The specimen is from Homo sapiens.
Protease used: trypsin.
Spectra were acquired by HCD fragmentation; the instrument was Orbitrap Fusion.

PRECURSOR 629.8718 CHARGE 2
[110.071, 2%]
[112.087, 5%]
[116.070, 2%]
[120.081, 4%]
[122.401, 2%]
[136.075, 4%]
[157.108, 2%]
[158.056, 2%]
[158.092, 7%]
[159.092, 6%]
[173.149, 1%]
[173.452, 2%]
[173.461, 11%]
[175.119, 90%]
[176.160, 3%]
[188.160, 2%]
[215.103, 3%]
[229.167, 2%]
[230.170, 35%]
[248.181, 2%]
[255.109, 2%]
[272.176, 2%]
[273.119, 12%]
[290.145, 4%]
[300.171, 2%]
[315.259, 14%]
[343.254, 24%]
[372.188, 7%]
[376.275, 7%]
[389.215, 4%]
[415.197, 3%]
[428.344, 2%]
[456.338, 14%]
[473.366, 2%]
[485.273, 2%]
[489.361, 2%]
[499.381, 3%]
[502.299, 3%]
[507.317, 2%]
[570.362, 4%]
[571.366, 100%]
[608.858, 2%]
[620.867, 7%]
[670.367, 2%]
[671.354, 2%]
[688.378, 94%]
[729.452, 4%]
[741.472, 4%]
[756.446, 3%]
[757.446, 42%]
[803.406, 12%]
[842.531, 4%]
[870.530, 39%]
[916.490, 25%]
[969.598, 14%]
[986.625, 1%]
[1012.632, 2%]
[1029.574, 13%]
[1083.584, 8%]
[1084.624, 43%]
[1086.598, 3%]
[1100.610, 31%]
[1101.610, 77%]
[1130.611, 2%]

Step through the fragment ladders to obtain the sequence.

The precursor ion at m/z 629.8718 carries charge 2+, so its neutral mass is 1257.729 Da.

y-ion series, C-terminus onward, starting at 19.018 (water plus a proton):
y1 175.119: +156.101 = R
y2 290.145: +115.026 = D
y3 389.215: +99.070 = V
y4 502.299: +113.084 = L/I
y5 688.378: +186.079 = W
y6 803.406: +115.028 = D
y7 916.490: +113.084 = L/I
From the end of the y ladder to the whole peptide (MH+): 342.25 = L/I with the terminal +229.16

For the b series, read from the N-terminus and start from a proton (1.007):
b1 343.254: +342.247 = L/I with the terminal +229.16
b2 456.338: +113.084 = L/I
b3 571.366: +115.028 = D
b4 757.446: +186.080 = W
b5 870.530: +113.084 = L/I
b6 969.598: +99.068 = V
b7 1084.624: +115.026 = D
Gap from the last b ion to MH+ - H2O: 156.10 = R

For the matched peptide, [+229.1629]-LLDWLVDR, the calculated mass is 1257.728 Da. Note that the steps do not separate L from I.

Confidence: 0.99
Fragment matches:
* 175.12 = y1
* 290.15 = y2
* 389.22 = y3
* 502.30 = y4
* 688.38 = y5
* 803.41 = y6
* 916.49 = y7
* 343.25 = b1
* 456.34 = b2
* 571.37 = b3
* 757.45 = b4
* 870.53 = b5
* 969.60 = b6
* 1084.62 = b7
* 157.11 = y1-H2O
* 158.09 = y1-NH3
* 273.12 = y2-NH3
* 372.19 = y3-NH3
* 485.27 = y4-NH3
* 670.37 = y5-H2O
* 671.35 = y5-NH3
* 315.26 = a1
* 428.34 = a2
* 729.45 = a4
* 842.53 = a5
* 620.87 = prec-H2O^2
* 215.10 = int(VD)
* 272.18 = int(WL-CO)
* 300.17 = int(WL)
* 415.20 = int(LDW)
* 112.09 = imm(R-NH3)
* 159.09 = imm(W)
* 230.17 = whole tag